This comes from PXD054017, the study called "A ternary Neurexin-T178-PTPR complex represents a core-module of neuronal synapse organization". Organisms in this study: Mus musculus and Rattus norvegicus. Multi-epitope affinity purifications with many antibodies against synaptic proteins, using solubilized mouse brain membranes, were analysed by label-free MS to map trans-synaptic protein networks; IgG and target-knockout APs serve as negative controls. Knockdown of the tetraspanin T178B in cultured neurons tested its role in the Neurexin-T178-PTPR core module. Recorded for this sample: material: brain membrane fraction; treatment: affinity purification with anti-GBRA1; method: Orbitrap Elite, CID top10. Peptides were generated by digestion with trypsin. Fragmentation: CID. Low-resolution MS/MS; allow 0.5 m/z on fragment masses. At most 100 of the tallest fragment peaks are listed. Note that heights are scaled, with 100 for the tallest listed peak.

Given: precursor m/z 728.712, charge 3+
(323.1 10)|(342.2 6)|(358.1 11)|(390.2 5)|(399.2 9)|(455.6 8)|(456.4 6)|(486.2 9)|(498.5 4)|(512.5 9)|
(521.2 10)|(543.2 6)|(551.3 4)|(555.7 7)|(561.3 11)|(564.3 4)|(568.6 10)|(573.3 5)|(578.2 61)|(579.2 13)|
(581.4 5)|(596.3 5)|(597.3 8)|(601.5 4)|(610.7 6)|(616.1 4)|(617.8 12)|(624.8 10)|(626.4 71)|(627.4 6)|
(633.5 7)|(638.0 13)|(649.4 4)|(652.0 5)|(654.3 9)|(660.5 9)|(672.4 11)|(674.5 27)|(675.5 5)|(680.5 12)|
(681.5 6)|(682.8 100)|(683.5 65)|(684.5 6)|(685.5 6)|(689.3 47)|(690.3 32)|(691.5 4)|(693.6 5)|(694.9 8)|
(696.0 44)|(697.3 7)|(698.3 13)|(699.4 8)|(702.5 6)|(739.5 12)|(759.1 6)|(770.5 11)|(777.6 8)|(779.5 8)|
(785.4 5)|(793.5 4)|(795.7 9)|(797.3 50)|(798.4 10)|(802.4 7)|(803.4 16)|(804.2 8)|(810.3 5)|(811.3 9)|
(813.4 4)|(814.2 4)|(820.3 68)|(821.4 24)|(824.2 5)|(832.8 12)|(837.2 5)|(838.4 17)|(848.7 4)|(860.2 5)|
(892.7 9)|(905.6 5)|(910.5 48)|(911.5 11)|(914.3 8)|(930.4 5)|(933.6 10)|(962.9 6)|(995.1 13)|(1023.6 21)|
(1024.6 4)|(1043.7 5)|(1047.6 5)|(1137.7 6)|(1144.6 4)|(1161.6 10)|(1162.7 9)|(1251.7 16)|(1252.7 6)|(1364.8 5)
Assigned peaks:
* 358.1 = y3
* 521.2 = y4
* 578.2 = y5
* 820.3 = y7
* 933.6 = y8
* 1047.6 = y9
* 1161.6 = y10
* 581.4 = y10^2+
* 638.0 = y11^2+
* 597.3 = b6
* 698.3 = b7
* 797.3 = b8
* 399.2 = b8^2+
* 910.5 = b9
* 1023.6 = b10
* 512.5 = b10^2+
* 1137.7 = b11
* 1251.7 = b12
* 626.4 = b12^2+
* 1364.8 = b13
* 682.8 = b13^2+
* 739.5 = b14^2+
* 914.3 = b17^2+
* 689.3 = y6-H2O
* 802.4 = y7-H2O
* 798.4 = b8 13C
* 821.4 = y7 13C
* 911.5 = b9 13C
* 1024.6 = b10 13C
* 1162.7 = y10 13C
* 1252.7 = b12 13C
Putative IDs:
- VPEGDVTVILNNLLEGYD[-18.0106]NK 0.85
Mods: dehydration on D18
Monoisotopic mass: 2183.1110 Da
Intensity explained: 52%
Backbone bonds with an ion: 12 of 19
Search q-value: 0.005
Measured neutral mass: 2183.114 Da